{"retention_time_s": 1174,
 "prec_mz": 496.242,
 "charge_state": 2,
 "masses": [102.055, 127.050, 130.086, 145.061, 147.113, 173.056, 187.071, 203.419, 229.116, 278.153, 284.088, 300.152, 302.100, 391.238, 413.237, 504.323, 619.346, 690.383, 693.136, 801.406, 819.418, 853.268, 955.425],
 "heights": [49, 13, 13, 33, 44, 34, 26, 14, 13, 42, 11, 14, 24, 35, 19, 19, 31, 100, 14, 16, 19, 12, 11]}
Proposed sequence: DGEADILMK (0.99)
PTMs: none; Molecular formula: C41H70N10O16S; Share of listed intensity explained: 87%; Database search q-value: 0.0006; Protein match: Phosphate butyryltransferase (CPZ25_017115, A0A4P9CBH7); Taxon: Eubacterium maltosivorans
Peaks accounted for: 102.055 [immonium E], 130.086 [y_1-NH3], 145.061 [a_2], 147.113 [y_1], 173.056 [b_2], 187.071 [int. GE], 229.116 [int. DI], 278.153 [y_2], 284.088 [b_3-H2O], 302.100 [b_3], 391.238 [y_3], 413.237 [int. ADIL], 504.323 [y_4], 619.346 [y_5], 690.383 [y_6], 801.406 [y_7-H2O], 819.418 [y_7]

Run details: Biological source: Eubacterium maltosivorans. Protein cleavage by trypsin. Measured on Orbitrap Exploris 480 (HCD).